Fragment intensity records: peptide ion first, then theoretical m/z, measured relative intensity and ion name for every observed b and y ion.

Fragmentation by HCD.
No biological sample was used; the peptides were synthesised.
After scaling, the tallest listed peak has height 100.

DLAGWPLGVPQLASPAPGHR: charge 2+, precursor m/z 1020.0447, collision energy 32
175.119	5% "y1"
229.118	7% "b2"
300.155	6% "b3"
357.177	17% "b4"
466.252	10% "y4"
543.256	9% "b5"
565.807	7% "y11^2"
634.342	12% "y6"
640.309	2% "b6"
721.374	10% "y7"
748.920	9% "y15^2"
792.411	9% "y8"
810.414	3% "b8"
841.960	2% "y16^2"
905.495	4% "y9"
909.483	3% "b9"
1033.554	2% "y10"
1130.607	100% "y11"
1229.675	5% "y12"
1286.696	16% "y13"
1399.781	5% "y14"
1496.833	56% "y15"
1739.934	1% "y17"

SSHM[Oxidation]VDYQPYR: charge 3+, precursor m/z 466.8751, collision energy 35
175.071	1% "b2"
175.119	27% "y1"
218.121	10% "y3^2"
230.086	1% "b4^2"
279.621	1% "b5^2"
312.130	8% "b3"
337.134	9% "b6^2"
338.182	9% "y2"
418.666	3% "b7^2"
435.235	100% "y3"
459.166	13% "b4"
558.234	8% "b5"
563.294	7% "y4"
673.261	30% "b6"
726.357	5% "y5"
836.324	6% "b7"

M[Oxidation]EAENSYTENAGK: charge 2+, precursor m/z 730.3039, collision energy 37
147.113	17% "y1"
204.134	55% "y2"
275.171	48% "y3"
277.085	100% "b2"
348.122	91% "b3"
389.214	67% "y4"
477.165	13% "b4"
518.257	37% "y5"
591.208	3% "b5"
619.305	66% "y6"
678.240	3% "b6"
782.368	30% "y7"
869.400	34% "y8"
983.443	29% "y9"
1112.485	18% "y10"
1183.523	19% "y11"
1312.565	2% "y12"

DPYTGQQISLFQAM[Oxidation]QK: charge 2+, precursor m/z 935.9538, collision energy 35
147.113	52% "y1"
213.087	100% "b2"
275.171	18% "y2"
376.150	52% "b3"
422.207	47% "y3"
477.198	22% "b4"
493.244	32% "y4"
534.219	13% "b5"
621.302	10% "y5"
662.278	13% "b6"
768.371	15% "y6"
790.337	9% "b7"

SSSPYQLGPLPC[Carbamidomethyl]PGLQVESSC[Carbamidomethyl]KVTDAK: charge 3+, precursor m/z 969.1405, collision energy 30
147.113	3% "y1"
218.150	19% "y2"
333.177	2% "y3"
434.225	13% "y4"
498.245	3% "y9^2"
522.219	3% "b5"
533.293	5% "y5"
612.300	2% "y11^2"
650.278	7% "b6"
763.362	16% "b7"
809.909	45% "y15^2"
820.384	7% "b8"
821.419	3% "y7"
889.924	3% "y16^2"
908.451	8% "y8"
938.451	100% "y17^2"
995.483	20% "y9"
1030.520	3% "b10"
1043.519	31% "y19^2"
1072.030	74% "y20^2"
1124.525	17% "y10"
1128.572	19% "y21^2"
1192.601	4% "y22^2"
1223.594	10% "y11"
1351.652	11% "y12"
1618.811	13% "y15"

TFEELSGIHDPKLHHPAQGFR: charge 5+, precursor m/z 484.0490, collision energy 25
175.119	2% "y1"
249.123	14% "b2"
338.182	14% "y6^2"
378.166	3% "b3"
379.209	2% "y3"
406.712	3% "y7^2"
429.907	100% "y11^3"
475.241	11% "y8^2"
507.267	5% "y4"
513.936	6% "y13^3"
531.783	7% "y9^2"
551.630	2% "y14^3"
565.262	6% "b10^2"
570.638	5% "y15^3"
578.305	4% "y5"
595.831	3% "y10^2"
599.648	17% "y16^3"
637.343	8% "y17^3"
644.357	4% "y11^2"
675.357	10% "y6"
680.357	5% "y18^3"
723.371	2% "y19^3"

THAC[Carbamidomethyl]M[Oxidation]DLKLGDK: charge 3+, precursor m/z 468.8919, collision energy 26
147.113	35% "y1"
239.114	49% "b2"
310.151	9% "b3"
319.161	9% "y3"
337.216	46% "y6^2"
366.626	5% "b6^2"
432.245	24% "y4"
468.247	100% "y8^2"
548.262	23% "y9^2"
583.781	98% "y10^2"
629.781	28% "b11^2"
732.244	25% "b6"
845.328	8% "b7"

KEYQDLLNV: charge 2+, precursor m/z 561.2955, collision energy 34
118.086	27% "y1"
232.129	73% "y2"
258.145	8% "b2"
275.137	3% "b4^2"
332.650	9% "b5^2"
345.213	5% "y3"
389.193	3% "b6^2"
421.208	11% "b3"
502.756	2% "b8^2"
549.267	11% "b4"
664.294	91% "b5"
777.378	100% "b6"
890.462	43% "b7"
1004.505	13% "b8"

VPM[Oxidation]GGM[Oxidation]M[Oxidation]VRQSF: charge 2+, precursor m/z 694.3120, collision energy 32
166.086	4% "y1"
197.128	12% "b2"
253.118	4% "y2"
344.164	3% "b3"
381.177	2% "y3"
401.185	2% "b4"
458.207	1% "b5"
522.734	2% "y9^2"
537.278	20% "y4"
568.256	3% "b10^2"
596.251	7% "y10^2"
611.773	2% "b11^2"
644.778	100% "y11^2"
752.278	2% "b7"
783.382	6% "y6"
851.346	1% "b8"
930.417	2% "y7"
987.439	5% "y8"
1044.460	26% "y9"
1191.495	9% "y10"
1288.548	2% "y11"

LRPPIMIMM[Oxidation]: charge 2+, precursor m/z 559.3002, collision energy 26
166.053	70% "y1"
270.192	27% "b2"
297.094	86% "y2"
354.715	4% "b6^2"
367.245	1% "b3"
410.178	11% "y3"
411.257	14% "b7^2"
476.777	9% "b8^2"
541.218	7% "y4"
577.382	16% "b5"
654.302	1% "y5"
708.423	44% "b6"
821.507	100% "b7"
848.408	41% "y7"
952.547	61% "b8"
1004.509	1% "y8"

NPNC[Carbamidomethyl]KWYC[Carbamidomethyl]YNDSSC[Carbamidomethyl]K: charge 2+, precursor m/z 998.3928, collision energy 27
212.103	7% "b2"
307.143	16% "y2"
394.175	16% "y3"
481.208	47% "y4"
486.177	21% "b4"
596.234	20% "y5"
614.271	30% "b5"
710.277	17% "y6"
800.351	33% "b6"
835.823	17% "y12^2"
873.341	8% "y7"
892.845	62% "y13^2"
941.371	100% "y14^2"
963.414	28% "b7"
1033.371	37% "y8"
1123.445	6% "b8"
1196.435	57% "y9"
1382.514	47% "y10"
1510.609	7% "y11"

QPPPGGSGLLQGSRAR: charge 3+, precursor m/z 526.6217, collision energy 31
175.119	1% "y1"
226.119	1% "b2"
273.659	1% "y5^2"
337.688	1% "y6^2"
479.283	1% "y9^2"
522.799	1% "y10^2"
551.310	4% "y11^2"
579.821	15% "y12^2"
628.347	57% "y13^2"
676.873	100% "y14^2"

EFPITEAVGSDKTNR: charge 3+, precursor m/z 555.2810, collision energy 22
277.118	9% "b2"
374.171	1% "b3"
389.196	2% "y7^2"
438.730	1% "y8^2"
474.249	6% "y9^2"
518.305	1% "y4"
538.770	11% "y10^2"
589.294	44% "y11^2"
645.836	17% "y12^2"
694.362	100% "y13^2"
777.385	2% "y7"
876.453	1% "y8"